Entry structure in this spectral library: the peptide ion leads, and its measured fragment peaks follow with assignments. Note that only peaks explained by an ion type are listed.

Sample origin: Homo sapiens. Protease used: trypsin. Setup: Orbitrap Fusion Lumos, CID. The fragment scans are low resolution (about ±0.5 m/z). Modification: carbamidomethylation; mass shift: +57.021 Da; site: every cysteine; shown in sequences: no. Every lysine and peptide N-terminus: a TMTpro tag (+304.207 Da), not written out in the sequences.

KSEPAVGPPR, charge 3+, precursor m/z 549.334
426.33 15 y4
477.34 100 b3 2+
525.29 11 y5
596.20 6 y6
610.83 15 b6 2+
639.25 26 b7 2+
693.23 66 y7
694.33 9 y7 isotope
909.33 6 y9
Confidence: confident, 99%

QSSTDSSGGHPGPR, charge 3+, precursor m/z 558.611
339.22 6 y7 2+
382.88 6 y8 2+
426.31 100 y9 2+ or y4
433.19 7 b1
490.21 6 b7-H2O 2+
499.12 7 b7 2+
533.95 42 y11 2+
552.67 42 precursor-H2O 3+
607.20 8 b3
620.15 6 y6
624.79 55 b10 2+
677.14 18 y7
701.69 8 b12 2+
708.27 5 b4
764.29 10 y8
823.29 16 b5
851.24 7 y9
1111.27 6 b9
Confidence: confident, 99%